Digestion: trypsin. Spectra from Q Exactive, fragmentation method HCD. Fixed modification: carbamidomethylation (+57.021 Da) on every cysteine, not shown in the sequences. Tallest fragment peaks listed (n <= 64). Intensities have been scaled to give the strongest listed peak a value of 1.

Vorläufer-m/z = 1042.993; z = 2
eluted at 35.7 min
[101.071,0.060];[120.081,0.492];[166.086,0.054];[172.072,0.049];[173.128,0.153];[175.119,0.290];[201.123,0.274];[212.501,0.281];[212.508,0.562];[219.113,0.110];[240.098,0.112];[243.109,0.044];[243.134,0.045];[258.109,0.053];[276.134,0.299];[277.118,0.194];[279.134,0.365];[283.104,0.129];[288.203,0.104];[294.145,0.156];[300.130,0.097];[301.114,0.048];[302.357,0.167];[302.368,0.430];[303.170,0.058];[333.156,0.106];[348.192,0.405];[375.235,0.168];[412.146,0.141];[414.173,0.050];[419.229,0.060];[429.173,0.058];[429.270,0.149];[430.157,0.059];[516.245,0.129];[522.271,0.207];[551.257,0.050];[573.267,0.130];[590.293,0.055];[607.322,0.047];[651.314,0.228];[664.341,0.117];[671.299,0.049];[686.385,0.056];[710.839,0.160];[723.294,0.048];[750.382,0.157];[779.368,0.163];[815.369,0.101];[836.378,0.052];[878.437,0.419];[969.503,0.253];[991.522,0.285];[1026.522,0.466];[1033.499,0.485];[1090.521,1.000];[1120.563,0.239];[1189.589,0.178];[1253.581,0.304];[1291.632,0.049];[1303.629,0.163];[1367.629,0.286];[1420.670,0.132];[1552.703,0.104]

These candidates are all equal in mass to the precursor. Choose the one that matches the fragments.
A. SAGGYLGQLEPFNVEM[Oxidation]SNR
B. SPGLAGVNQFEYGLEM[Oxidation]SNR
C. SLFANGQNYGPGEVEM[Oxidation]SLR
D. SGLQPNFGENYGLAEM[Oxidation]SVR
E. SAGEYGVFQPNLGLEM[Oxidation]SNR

C. Per candidate, the matched b and y ions number 1 for A, 1 for B, 15 for C, 3 for D and 1 for E.

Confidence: 0.99
Assigned peaks: 1090.521 y10, 120.081 immonium F, 1033.499 y9, 1026.522 y10-CH4SO, 348.192 b3, 1253.581 y11, 175.119 y1, 1367.629 y12, 201.123 b2, 969.503 y9-CH4SO, 651.314 y5, 522.271 y4, 1189.589 y11-CH4SO, 375.235 y3, 1303.629 y12-CH4SO, 750.382 y6, 173.128 a2, 573.267 b6-NH3, 516.245 b5-NH3, 219.113 FA internal, 333.156 FAN internal, 288.203 y2, 1552.703 y14, 815.369 b8-NH3, 300.130 NGQ internal, 419.229 b4, 101.071 immonium Q, 686.385 y6-CH4SO, 590.293 b6, 414.173 NGQN internal, 172.072 NG internal, 243.109 QN internal